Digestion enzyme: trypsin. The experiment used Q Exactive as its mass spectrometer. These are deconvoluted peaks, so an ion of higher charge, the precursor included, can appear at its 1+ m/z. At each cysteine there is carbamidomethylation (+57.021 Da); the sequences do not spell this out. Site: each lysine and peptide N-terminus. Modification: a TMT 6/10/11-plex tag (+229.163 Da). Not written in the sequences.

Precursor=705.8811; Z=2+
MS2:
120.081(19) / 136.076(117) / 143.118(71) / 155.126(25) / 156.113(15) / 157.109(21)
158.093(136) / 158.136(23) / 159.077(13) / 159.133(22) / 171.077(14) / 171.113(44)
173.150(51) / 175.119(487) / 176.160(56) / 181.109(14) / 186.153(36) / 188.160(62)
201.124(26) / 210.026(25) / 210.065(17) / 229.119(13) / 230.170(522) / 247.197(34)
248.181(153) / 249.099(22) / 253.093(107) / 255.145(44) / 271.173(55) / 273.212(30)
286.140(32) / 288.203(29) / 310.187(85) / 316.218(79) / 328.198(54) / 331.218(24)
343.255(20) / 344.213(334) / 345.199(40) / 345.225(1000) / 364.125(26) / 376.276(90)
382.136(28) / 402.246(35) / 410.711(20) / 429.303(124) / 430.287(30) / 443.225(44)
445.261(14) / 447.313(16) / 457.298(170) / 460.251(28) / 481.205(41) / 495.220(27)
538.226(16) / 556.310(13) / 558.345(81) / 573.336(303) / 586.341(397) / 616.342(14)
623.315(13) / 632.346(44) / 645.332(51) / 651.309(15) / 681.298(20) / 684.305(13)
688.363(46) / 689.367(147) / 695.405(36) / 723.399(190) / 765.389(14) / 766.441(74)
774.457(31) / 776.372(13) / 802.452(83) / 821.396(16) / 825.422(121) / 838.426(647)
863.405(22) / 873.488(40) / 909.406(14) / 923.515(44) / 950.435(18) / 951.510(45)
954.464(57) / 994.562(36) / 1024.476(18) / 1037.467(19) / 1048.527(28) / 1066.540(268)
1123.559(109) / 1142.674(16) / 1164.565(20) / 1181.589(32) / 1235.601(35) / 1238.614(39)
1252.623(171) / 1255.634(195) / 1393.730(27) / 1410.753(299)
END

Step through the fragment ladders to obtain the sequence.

Neutral precursor mass: 1409.748 Da, from m/z 705.8811 at charge 2+.

Starting from water plus a proton (19.018), the y series reads from the C-terminus:
y1 175.119: +156.101 = R
y2 288.203: +113.084 = L/I
y3 345.225: +57.022 = G
y4 460.251: +115.026 = D
y5 573.336: +113.085 = L/I
y6 688.363: +115.027 = D
y7 825.422: +137.059 = H
y8 954.464: +129.042 = E
The whole peptide (MH+) lies 456.29 above the last y ion, matching possibly A + R, or L/I + N, or Q + V, after taking off the terminal +229.16 (order not shown)

The b ions, taken from the N-terminus, build up from a proton (1.007):
b1 344.213: +343.206 = N with the terminal +229.16
b2 457.298: +113.085 = L/I
b3 586.341: +129.043 = E
b4 723.399: +137.058 = H
b5 838.426: +115.027 = D
b6 951.510: +113.084 = L/I
b7 1066.540: +115.030 = D
b8 1123.559: +57.019 = G
Taking water and the last b ion from MH+ leaves 269.19 = possibly L/I + R (order not shown)

The spectrum is assigned to NLEHDIDGLR, calculated mass 1409.747 Da. The masses do not tell L from I, so that choice is not read from the ladders.

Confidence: 99%
Peak identities:
  345.225 y3
  838.426 b5
  230.170 cleaved tag
  175.119 y1
  586.341 b3
  344.213 b1
  573.336 y5
  1410.753 precursor
  1066.540 b7
  723.399 b4
  457.298 b2
  158.093 y1-NH3
  429.303 a2
  825.422 y7
  1123.559 b8
  253.093 internal HD
  558.345 a3
  316.218 a1
  143.118 internal GL-CO
  954.464 y8
  328.198 y3-NH3
  688.363 y6
  951.510 b6
  923.515 a6
  443.225 y4-NH3
  171.113 internal GL
  481.205 internal HDID
  695.405 a4
  286.140 internal IDG
  288.203 y2
  382.136 internal EHD
  460.251 y4
  1048.527 b7-H2O
  495.220 internal LEHD
  364.125 internal EHD-H2O
  201.124 internal DI-CO
  157.109 y1-H2O
  410.711 b5-H2O^2
  821.396 b5-NH3
  229.119 internal DI
  556.310 y5-NH3